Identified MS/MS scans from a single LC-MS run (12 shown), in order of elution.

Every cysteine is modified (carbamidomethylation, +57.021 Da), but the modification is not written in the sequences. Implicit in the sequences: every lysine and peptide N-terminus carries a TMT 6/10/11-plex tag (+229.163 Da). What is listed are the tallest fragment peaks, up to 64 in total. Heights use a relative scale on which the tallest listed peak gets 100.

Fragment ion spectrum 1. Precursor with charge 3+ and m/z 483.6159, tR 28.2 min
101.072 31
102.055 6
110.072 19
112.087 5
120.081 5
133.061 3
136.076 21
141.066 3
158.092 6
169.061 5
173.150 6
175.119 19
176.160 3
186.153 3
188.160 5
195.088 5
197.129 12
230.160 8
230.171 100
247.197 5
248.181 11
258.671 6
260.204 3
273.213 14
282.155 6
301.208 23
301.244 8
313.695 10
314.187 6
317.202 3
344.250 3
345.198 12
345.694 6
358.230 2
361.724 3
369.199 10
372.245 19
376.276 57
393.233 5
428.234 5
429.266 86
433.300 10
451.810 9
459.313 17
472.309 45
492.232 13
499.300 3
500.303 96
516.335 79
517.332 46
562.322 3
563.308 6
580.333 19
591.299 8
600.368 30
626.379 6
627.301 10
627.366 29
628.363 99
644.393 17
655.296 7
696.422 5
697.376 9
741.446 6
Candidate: AAGAQIQGM(ox)K
How sure: 0.99
Molecular formula: C56[13C]8H111N15[15N]2O18S | Theoretical neutral mass: 1447.8223 Da | Precursor error: +2.5 ppm | Observed mass: 1447.826 Da
Peak annotations:
- 101.07: imm Q
- 230.17: whole tag
- 273.21: a1
- 282.16: y3-NH3 2+
- 301.21: b1
- 344.25: a2
- 372.25: b2
- 376.28: y1
- 429.27: b3
- 459.31: y2-CH4SO
- 472.31: a4
- 500.30: b4
- 516.34: y3-CH4SO
- 562.32: y3-H2O
- 563.31: y3-NH3
- 580.33: y3
- 600.37: a5
- 628.36: b5
- 644.39: y4-CH4SO
- 741.45: b6

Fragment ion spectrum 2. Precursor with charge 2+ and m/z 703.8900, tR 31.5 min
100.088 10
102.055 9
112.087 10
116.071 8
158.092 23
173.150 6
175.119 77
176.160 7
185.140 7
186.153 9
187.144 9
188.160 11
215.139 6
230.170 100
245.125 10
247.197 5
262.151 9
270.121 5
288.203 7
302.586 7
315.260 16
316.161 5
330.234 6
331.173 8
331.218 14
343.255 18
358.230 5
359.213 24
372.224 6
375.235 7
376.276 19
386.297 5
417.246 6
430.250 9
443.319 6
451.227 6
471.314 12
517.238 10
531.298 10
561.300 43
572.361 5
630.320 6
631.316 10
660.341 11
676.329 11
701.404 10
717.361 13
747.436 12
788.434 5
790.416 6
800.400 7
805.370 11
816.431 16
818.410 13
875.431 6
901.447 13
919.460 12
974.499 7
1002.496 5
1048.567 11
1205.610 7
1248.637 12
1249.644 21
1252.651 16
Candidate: EATEGTTVTLR
How sure: 0.99
Molecular formula: C56[13C]4H104N15[15N]O22 | Theoretical neutral mass: 1405.7616 Da | Precursor error: +2.8 ppm | Observed mass: 1405.765 Da
Peak annotations:
- 102.06: imm E
- 112.09: imm R-NH3
- 158.09: y1-NH3
- 175.12: y1
- 230.17: whole tag
- 288.20: y2
- 331.22: a1
- 359.21: b1
- 372.22: y3-NH3
- 430.25: b2
- 531.30: b3
- 660.34: b4
- 717.36: b5
- 747.44: y7
- 790.42: a6
- 800.40: b6-H2O
- 818.41: b6
- 901.45: b7-H2O
- 919.46: b7
- 1048.57: y10

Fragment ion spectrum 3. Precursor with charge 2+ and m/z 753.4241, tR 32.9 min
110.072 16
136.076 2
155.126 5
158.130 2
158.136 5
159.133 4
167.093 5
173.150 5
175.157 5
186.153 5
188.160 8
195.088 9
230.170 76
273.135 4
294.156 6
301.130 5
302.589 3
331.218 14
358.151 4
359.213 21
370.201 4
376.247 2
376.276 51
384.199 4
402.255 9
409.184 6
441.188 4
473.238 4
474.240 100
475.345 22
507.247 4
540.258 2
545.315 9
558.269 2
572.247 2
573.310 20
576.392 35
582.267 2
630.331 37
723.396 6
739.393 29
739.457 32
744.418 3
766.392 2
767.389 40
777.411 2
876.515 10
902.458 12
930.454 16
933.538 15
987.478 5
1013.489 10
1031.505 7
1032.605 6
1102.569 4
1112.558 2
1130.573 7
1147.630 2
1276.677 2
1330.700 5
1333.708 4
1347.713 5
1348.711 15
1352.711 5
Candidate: EDVGHYTVK
How sure: 0.99
Molecular formula: C62[13C]8H110N14[15N]2O20 | Theoretical neutral mass: 1504.8291 Da | Precursor error: +3.0 ppm | Observed mass: 1504.834 Da
Peak annotations:
- 110.07: imm H
- 136.08: imm Y
- 167.09: internal-GH-CO
- 195.09: internal-GH
- 230.17: whole tag
- 273.14: internal-HY-CO
- 294.16: internal-VGH
- 301.13: internal-HY
- 331.22: a1
- 358.15: internal-GHY
- 359.21: b1
- 376.28: y1
- 384.20: b5 2+
- 409.18: internal-DVGH
- 474.24: b2
- 475.35: y2
- 507.25: b7-H2O 2+
- 545.32: a3
- 573.31: b3
- 576.39: y3
- 630.33: b4
- 739.39: a5
- 739.46: y4
- 744.42: precursor-H2O 2+
- 767.39: b5
- 876.52: y5
- 902.46: a6
- 930.45: b6
- 933.54: y6
- 1013.49: b7-H2O
- 1031.51: b7
- 1032.61: y7
- 1102.57: a8
- 1112.56: b8-H2O
- 1130.57: b8
- 1147.63: y8

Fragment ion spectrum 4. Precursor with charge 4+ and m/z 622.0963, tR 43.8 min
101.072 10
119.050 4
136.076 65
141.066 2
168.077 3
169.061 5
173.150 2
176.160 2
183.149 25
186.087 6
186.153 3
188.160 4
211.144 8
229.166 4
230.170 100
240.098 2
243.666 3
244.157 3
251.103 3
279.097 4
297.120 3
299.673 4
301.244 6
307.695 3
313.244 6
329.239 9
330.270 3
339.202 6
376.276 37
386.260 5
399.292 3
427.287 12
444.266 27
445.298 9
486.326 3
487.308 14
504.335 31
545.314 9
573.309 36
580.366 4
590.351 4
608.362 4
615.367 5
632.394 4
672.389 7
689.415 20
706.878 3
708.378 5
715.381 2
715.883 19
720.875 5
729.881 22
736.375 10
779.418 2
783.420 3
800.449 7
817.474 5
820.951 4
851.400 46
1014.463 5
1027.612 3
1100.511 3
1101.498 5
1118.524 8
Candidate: VDEYDYSKPIQGQQK
How sure: 0.99
Molecular formula: C103[13C]12H180N23[15N]3O34 | Theoretical neutral mass: 2484.3469 Da | Precursor error: +3.7 ppm | Observed mass: 2484.356 Da
Peak annotations:
- 101.07: imm Q
- 136.08: imm Y
- 183.15: internal-PI-CO
- 186.09: internal-QG
- 211.14: internal-PI
- 230.17: whole tag
- 244.16: y2-NH3 2+
- 251.10: internal-YS
- 279.10: internal-YD
- 301.24: a1
- 329.24: b1
- 339.20: internal-PIQ
- 376.28: y1
- 427.29: internal-SK-H2O
- 444.27: b2
- 445.30: internal-SK
- 486.33: y2-H2O
- 487.31: y2-NH3
- 504.34: y2
- 545.31: a3
- 573.31: b3
- 590.35: internal-YSK-H2O
- 608.36: internal-YSK
- 615.37: y3-NH3
- 632.39: y3
- 672.39: y4-NH3
- 689.42: y4
- 708.38: a4
- 720.88: b8-H2O 2+
- 729.88: b8 2+
- 736.38: b4
- 800.45: y5-NH3
- 817.47: y5
- 851.40: b5
- 1014.46: b6
- 1027.61: y7
- 1101.50: b7

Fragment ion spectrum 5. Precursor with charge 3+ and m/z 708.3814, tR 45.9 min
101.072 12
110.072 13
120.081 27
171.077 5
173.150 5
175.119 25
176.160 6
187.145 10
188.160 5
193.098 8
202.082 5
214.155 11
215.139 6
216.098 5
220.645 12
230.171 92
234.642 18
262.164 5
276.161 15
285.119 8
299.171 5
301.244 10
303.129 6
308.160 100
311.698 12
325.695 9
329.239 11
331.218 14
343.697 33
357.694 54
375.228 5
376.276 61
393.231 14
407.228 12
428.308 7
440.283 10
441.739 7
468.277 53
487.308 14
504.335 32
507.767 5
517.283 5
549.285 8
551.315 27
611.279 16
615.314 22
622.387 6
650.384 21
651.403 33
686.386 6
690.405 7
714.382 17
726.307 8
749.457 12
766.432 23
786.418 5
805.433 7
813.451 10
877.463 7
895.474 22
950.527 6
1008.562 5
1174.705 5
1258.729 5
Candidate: THM(ox)VVSNTLEDFQK
How sure: 0.99
Molecular formula: C87[13C]8H153N21[15N]2O29S | Theoretical neutral mass: 2122.1134 Da | Precursor error: +4.2 ppm | Observed mass: 2122.122 Da
Peak annotations:
- 101.07: imm Q
- 110.07: imm H
- 120.08: imm F
- 187.15: internal-TL-CO
- 202.08: internal-SN
- 215.14: internal-TL
- 216.10: internal-NT
- 230.17: whole tag
- 234.64: b2 2+
- 285.12: internal-SNT-H2O
- 303.13: internal-SNT
- 308.16: b3 2+
- 331.22: b1
- 357.69: b4 2+
- 376.28: y1
- 407.23: b5 2+
- 440.28: a2
- 441.74: b6-H2O 2+
- 468.28: b2
- 487.31: y2-NH3
- 504.34: y2
- 507.77: b7 2+
- 549.29: b8-H2O 2+
- 551.32: b3-CH4SO
- 615.31: b3
- 650.38: b4-CH4SO
- 651.40: y3
- 686.39: a4
- 714.38: b4
- 749.46: b5-CH4SO
- 766.43: y4
- 813.45: b5
- 877.46: y5-H2O
- 895.47: y5
- 950.53: b7-CH4SO
- 1008.56: y6

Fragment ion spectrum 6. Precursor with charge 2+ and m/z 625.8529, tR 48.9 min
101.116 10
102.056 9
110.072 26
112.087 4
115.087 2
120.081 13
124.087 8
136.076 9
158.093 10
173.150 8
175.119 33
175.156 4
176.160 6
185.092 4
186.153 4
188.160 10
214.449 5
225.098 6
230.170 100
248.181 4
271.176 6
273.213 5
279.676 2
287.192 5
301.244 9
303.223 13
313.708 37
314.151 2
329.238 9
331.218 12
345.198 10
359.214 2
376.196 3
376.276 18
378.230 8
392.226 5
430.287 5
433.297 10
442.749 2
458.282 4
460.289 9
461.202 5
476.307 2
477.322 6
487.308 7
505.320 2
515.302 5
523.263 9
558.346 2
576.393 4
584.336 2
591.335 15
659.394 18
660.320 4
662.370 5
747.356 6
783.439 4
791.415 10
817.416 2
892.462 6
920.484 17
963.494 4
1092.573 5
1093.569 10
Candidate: TPSFETALR
How sure: 0.99
Molecular formula: C53[13C]4H92N13[15N]O17 | Theoretical neutral mass: 1249.6869 Da | Precursor error: +3.4 ppm | Observed mass: 1249.691 Da
Peak annotations:
- 102.06: imm E
- 112.09: imm R-NH3
- 120.08: imm F
- 158.09: y1-NH3
- 175.12: y1
- 230.17: whole tag
- 271.18: y2-NH3
- 303.22: a1
- 331.22: b1
- 460.29: y4
- 461.20: internal-PSFE
- 487.31: a3
- 515.30: b3
- 662.37: b4
- 791.42: b5
- 892.46: b6
- 920.48: y8
- 963.49: b7

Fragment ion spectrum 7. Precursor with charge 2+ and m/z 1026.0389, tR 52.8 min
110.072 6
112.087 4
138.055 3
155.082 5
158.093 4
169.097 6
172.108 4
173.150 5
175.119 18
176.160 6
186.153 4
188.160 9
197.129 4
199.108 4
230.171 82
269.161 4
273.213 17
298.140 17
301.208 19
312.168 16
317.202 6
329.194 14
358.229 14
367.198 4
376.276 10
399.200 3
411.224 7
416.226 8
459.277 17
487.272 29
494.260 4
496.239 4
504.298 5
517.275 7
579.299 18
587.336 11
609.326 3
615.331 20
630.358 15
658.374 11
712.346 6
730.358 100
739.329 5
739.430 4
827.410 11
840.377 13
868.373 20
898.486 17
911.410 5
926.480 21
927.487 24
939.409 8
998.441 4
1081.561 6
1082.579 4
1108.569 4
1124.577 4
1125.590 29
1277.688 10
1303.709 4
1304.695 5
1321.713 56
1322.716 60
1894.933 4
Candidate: AGEQDPVPTPAELTSPGR
How sure: 0.99
Molecular formula: C85[13C]4H144N23[15N]O31 | Theoretical neutral mass: 2050.0534 Da | Precursor error: +4.8 ppm | Observed mass: 2050.063 Da
Peak annotations:
- 112.09: imm R-NH3
- 155.08: internal-PG
- 158.09: y1-NH3
- 169.10: internal-PA
- 175.12: y1
- 197.13: internal-PV
- 199.11: internal-PT
- 230.17: whole tag
- 273.21: a1
- 298.14: internal-PAE
- 301.21: b1
- 312.17: y3-NH3
- 329.19: y3
- 358.23: b2
- 367.20: internal-PTPA
- 399.20: y4-NH3
- 411.22: internal-PAEL
- 416.23: y4
- 459.28: a3
- 487.27: b3
- 496.24: internal-PTPAE
- 517.28: y5
- 587.34: a4
- 609.33: internal-PTPAEL
- 615.33: b4
- 630.36: y6
- 712.35: b5-H2O
- 730.36: b5
- 827.41: b6
- 898.49: a7
- 926.48: b7
- 927.49: y9
- 1108.57: y11-NH3
- 1124.58: b9
- 1125.59: y11
- 1303.71: y13-H2O
- 1304.70: y13-NH3
- 1321.71: y13
- 1322.72: y13 isotope

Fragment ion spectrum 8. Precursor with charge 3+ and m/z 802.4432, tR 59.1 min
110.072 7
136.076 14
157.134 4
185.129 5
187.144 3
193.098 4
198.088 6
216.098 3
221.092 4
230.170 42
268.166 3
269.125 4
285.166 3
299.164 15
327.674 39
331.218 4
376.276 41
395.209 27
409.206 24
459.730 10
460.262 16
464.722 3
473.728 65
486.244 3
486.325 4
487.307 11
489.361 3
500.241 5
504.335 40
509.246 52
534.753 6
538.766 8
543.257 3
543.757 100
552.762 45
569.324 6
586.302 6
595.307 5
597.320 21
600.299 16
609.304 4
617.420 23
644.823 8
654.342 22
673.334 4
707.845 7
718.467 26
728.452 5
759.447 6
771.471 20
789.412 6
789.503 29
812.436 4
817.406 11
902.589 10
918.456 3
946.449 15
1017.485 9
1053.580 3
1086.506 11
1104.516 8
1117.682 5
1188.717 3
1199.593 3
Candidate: TEHGYEASIAGSAIATLQK
How sure: 0.99
Molecular formula: C100[13C]8H175N25[15N]2O34 | Theoretical neutral mass: 2404.3004 Da | Precursor error: +3.1 ppm | Observed mass: 2404.308 Da
Peak annotations:
- 110.07: imm H
- 136.08: imm Y
- 157.13: internal-IA-CO
- 185.13: internal-IA
- 193.10: internal-GY-CO
- 198.09: internal-AGS-H2O
- 216.10: internal-AGS
- 221.09: internal-GY
- 230.17: whole tag
- 299.16: b3 2+
- 327.67: b4 2+
- 331.22: b1
- 376.28: y1
- 409.21: b5 2+
- 460.26: b2
- 464.72: b6-H2O 2+
- 473.73: b6 2+
- 486.33: y2-H2O
- 500.24: b7-H2O 2+
- 504.34: y2
- 509.25: b7 2+
- 543.76: b8-H2O 2+
- 552.76: b8 2+
- 569.32: a3
- 597.32: b3
- 600.30: b9-H2O 2+
- 609.30: b9 2+
- 617.42: y3
- 644.82: b10 2+
- 654.34: b4
- 673.33: b11 2+
- 707.85: b12-H2O 2+
- 718.47: y4
- 789.41: a5
- 789.50: y5
- 817.41: b5
- 902.59: y6
- 918.46: a6
- 946.45: b6
- 1017.49: b7
- 1086.51: b8-H2O
- 1104.52: b8
- 1117.68: y9
- 1188.72: y10
- 1199.59: b9-H2O

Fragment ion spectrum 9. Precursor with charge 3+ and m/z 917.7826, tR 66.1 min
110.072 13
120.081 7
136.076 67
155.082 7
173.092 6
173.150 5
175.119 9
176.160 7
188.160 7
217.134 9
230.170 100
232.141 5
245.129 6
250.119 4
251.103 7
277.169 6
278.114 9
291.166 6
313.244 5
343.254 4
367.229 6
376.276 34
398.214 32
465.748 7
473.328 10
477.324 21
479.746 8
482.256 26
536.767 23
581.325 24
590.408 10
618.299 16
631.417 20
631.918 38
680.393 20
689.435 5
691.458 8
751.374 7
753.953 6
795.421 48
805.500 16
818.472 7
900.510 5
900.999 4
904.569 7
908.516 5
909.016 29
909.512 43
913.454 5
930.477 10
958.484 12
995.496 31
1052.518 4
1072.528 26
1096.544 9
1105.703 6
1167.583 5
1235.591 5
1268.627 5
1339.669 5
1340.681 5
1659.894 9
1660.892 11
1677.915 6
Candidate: HDVVDYNYLATATPFYQTTM(ox)R
How sure: 0.90
Molecular formula: C121[13C]4H184N29[15N]O38S | Theoretical neutral mass: 2750.3213 Da | Precursor error: +1.7 ppm | Observed mass: 2750.326 Da
Peak annotations:
- 110.07: imm H
- 120.08: imm F
- 136.08: imm Y
- 175.12: y1
- 230.17: whole tag
- 291.17: b3 2+
- 367.23: b1
- 398.21: b5 2+
- 479.75: b6 2+
- 482.26: b2
- 536.77: b7 2+
- 581.33: b3
- 618.30: b8 2+
- 680.39: b4
- 751.37: y6-CH4SO
- 795.42: b5
- 958.48: b6
- 995.50: y8-CH4SO
- 1072.53: b7
- 1096.54: y9-CH4SO
- 1167.58: y10-CH4SO
- 1235.59: b8
- 1268.63: y11-CH4SO
- 1339.67: y12-CH4SO
- 1340.68: y12-CH4SO isotope

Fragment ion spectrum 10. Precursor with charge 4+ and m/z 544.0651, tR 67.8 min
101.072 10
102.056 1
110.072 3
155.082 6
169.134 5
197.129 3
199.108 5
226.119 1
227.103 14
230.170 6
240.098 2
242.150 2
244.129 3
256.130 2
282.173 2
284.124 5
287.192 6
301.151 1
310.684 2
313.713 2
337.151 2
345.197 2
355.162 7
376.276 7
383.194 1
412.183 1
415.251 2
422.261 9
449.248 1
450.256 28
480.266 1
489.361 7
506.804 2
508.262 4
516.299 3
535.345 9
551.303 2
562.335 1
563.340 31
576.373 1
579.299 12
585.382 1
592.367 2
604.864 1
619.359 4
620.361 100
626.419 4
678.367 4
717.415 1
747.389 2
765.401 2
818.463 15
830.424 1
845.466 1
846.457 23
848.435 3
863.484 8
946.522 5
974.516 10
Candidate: DYAVSTVPVADSLHLK
How sure: 0.90
Molecular formula: C93[13C]8H163N21[15N]2O29 | Theoretical neutral mass: 2172.2196 Da | Precursor error: +5.4 ppm | Observed mass: 2172.231 Da
Peak annotations:
- 110.07: imm H
- 230.17: whole tag
- 313.71: y3 2+
- 345.20: b1
- 376.28: y1
- 480.27: a2
- 489.36: y2
- 506.80: y7 2+
- 508.26: b2
- 551.30: a3
- 579.30: b3
- 604.86: y9 2+
- 626.42: y3
- 678.37: b4
- 747.39: b5-H2O
- 765.40: b5
- 848.44: b6-H2O

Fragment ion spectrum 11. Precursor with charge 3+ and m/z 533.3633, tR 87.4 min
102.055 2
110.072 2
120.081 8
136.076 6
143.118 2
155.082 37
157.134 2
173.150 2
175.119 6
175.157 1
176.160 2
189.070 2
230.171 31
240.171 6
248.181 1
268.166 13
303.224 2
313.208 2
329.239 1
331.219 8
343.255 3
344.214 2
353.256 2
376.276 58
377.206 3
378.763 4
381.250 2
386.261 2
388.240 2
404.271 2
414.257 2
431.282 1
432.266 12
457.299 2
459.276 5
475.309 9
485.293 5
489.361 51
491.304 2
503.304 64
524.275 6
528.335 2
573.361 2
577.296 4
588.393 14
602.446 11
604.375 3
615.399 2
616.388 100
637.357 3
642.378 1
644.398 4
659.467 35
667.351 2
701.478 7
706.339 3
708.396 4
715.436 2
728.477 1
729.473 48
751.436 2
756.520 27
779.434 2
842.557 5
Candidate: TTALLLPGIIK
How sure: 0.99
Molecular formula: C70[13C]8H138N14[15N]2O18 | Theoretical neutral mass: 1597.0584 Da | Precursor error: +6.0 ppm | Observed mass: 1597.068 Da
Peak annotations:
- 155.08: internal-PG
- 230.17: whole tag
- 268.17: internal-LPG
- 303.22: a1
- 331.22: b1
- 376.28: y1
- 378.76: y5 2+
- 381.25: internal-LLPG
- 404.27: a2
- 414.26: b2-H2O
- 432.27: b2
- 475.31: a3
- 485.29: b3-H2O
- 489.36: y2
- 503.30: b3
- 588.39: a4
- 602.45: y3
- 616.39: b4
- 659.47: y4
- 701.48: a5
- 729.47: b5
- 756.52: y5
- 842.56: b6
Further peaks fit a co-eluting peptide: M(ox)FLAALESSLDR/3 at m/z 533.29, with y1 175.12, b2 524.28, y5 577.30, b3 637.36, y6 706.34, b4 708.40, b5 779.43

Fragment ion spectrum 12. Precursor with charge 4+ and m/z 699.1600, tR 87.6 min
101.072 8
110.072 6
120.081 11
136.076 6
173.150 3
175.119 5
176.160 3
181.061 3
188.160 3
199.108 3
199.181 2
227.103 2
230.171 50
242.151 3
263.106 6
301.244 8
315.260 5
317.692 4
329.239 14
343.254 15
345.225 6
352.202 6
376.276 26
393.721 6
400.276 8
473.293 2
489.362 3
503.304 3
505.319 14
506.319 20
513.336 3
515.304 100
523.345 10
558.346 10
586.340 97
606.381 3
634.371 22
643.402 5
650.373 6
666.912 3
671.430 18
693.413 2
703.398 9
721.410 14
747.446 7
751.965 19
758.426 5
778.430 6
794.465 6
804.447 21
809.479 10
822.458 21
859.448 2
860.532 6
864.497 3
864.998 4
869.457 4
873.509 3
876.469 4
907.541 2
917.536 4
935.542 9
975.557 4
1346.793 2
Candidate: LYQSTLLQDGLKDLLEEK
How sure: 0.90
Molecular formula: C118[13C]12H216N25[15N]3O38 | Theoretical neutral mass: 2792.6144 Da | Precursor error: -1.3 ppm | Observed mass: 2792.611 Da
Peak annotations:
- 101.07: imm Q
- 136.08: imm Y
- 230.17: whole tag
- 315.26: a1
- 343.25: b1
- 376.28: y1
- 505.32: y2
- 506.32: b2
- 606.38: a3
- 634.37: b3
- 643.40: internal-DGLK
- 666.91: y7 2+
- 693.41: a4
- 703.40: b4-H2O
- 721.41: b4
- 747.45: y4
- 751.97: y9 2+
- 794.47: a5
- 804.45: b5-H2O
- 809.48: y10 2+
- 822.46: b5
- 860.53: y5
- 864.50: y11-H2O 2+
- 865.00: y11-NH3 2+
- 873.51: y11 2+
- 907.54: a6
- 917.54: b6-H2O
- 935.54: b6
- 975.56: y6

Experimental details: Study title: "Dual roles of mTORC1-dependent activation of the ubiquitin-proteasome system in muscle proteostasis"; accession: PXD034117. Species sampled: Mus musculus. Gastrocnemius or tibialis anterior lysed in SDC, trypsin digested, TMT 10-plex labeled, high-pH fractionated into 12 fractions; nanoLC (EASY-nLC 1000, C18, 90 min gradient) on Q Exactive HF, HCD. Sample details: material: skeletal muscle. Enzymatic digestion was performed using trypsin. Acquisition instrument: Q Exactive HF.